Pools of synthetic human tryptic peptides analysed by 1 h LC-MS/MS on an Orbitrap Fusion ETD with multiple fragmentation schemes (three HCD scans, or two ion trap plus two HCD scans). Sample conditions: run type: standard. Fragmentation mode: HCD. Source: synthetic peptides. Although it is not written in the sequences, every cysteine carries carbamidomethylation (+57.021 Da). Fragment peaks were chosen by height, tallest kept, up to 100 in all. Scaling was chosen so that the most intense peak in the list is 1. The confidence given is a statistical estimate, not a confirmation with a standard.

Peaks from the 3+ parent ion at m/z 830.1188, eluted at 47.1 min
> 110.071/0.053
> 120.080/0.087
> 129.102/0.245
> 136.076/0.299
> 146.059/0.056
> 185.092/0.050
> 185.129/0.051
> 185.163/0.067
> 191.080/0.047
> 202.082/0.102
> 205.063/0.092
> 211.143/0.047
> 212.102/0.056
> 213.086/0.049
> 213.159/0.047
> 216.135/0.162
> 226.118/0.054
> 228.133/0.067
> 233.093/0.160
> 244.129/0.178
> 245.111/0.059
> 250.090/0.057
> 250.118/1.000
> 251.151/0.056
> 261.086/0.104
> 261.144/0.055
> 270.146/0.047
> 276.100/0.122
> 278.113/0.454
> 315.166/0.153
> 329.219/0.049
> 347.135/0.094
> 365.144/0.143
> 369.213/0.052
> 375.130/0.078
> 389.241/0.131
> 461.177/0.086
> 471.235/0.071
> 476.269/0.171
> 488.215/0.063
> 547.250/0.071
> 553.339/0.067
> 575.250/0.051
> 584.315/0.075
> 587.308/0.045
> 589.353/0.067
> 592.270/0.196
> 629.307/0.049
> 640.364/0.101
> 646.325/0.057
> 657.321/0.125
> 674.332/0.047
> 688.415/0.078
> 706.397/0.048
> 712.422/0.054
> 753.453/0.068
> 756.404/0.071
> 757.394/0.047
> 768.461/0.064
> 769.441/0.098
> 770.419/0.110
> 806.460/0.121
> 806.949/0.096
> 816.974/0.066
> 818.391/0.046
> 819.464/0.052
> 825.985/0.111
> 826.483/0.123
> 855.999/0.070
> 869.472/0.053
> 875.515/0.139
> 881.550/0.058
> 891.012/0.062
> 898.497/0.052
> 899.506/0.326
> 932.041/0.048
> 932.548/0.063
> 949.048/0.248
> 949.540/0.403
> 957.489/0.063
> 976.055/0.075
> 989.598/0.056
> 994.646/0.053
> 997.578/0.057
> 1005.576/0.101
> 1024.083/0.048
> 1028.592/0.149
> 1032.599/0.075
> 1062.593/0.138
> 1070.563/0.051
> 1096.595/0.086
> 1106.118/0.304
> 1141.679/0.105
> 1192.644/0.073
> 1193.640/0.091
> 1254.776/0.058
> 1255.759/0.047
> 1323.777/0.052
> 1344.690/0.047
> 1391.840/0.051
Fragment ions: immonium H at 110.071; immonium Y at 136.076; int. PD-CO at 185.092; int. LV-CO at 185.163; int. SN at 202.082; int. PD at 213.086; int. LV at 213.159; int. SK at 216.135; int. SVG-H2O at 226.118; int. NL at 228.133; int. SVG at 244.129; a2 at 250.118; int. HI at 251.151; b2-NH3 at 261.086; y2 at 261.144; b2 at 278.113; int. SNL at 315.166; int. ISK at 329.219; b3-H2O at 347.135; b3 at 365.144; y3 at 389.241; b4-H2O at 461.177; int. GYHI at 471.235; y4 at 476.269; b5-NH3 at 575.250; y5 at 589.353; b5 at 592.270; int. PDVISK at 640.364; b12^2 at 674.332; y6 at 688.415; y13-NH3^2 at 769.441; y14^2 at 806.460; y15^2 at 855.999; y16-NH3^2 at 891.012; y16^2 at 899.506; y17^2 at 949.048; y18^2 at 1005.576; y9 at 1028.592; y19^2 at 1062.593; y20^2 at 1106.118; y10 at 1141.679; y11 at 1254.776; y12 at 1391.840
Candidates, best first:
  NYSNLVSVGYHIIKPDVISKLE [firm]
Chemical formula: C114H182N28O34; Bonds covered: 16 of 21